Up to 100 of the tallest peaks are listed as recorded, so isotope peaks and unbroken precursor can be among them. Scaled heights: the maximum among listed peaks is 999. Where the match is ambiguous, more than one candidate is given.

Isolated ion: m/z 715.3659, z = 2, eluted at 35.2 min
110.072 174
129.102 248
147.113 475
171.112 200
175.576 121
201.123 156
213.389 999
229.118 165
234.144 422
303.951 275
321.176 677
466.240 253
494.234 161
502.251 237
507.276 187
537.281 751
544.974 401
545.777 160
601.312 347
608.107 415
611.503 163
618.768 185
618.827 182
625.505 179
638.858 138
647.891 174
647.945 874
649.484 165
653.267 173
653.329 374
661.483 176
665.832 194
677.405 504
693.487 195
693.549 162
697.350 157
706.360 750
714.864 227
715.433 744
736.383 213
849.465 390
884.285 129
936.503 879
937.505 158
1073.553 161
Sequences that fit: {"VEGAHSLSAASVSSK": "99%"}
Modifications: none
Monoisotopic mass: 1428.7209 Da
Precursor error: -2.5 ppm
Bonds covered: 10 of 14
Protein: OTU domain-containing protein 4 (Otud4, B2RRE7)
Precursor neutral mass: 1428.717 Da
Assigned peaks:
110.072 → imm. H
129.102 → y1-H2O
147.113 → y1
201.123 → a2
229.118 → b2
234.144 → y2
321.176 → y3
466.240 → a5
494.234 → b5
507.276 → y5
537.281 → y11(2+)
601.312 → y13(2+)
665.832 → y14(2+)
706.360 → precursor-H2O(2+)
736.383 → y8
849.465 → y9
936.503 → y10
937.505 → y10+i
1073.553 → y11

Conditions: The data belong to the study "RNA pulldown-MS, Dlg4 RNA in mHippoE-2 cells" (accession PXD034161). Species sampled: Mus musculus. Sample conditions: strain: mHippoE-2; material: hippocampal cell line lysate; extract: RNA pulldown, streptavidin-agarose, biotin elution. The digest was prepared with trypsin. Measurements were performed with Q Exactive HF as the instrument.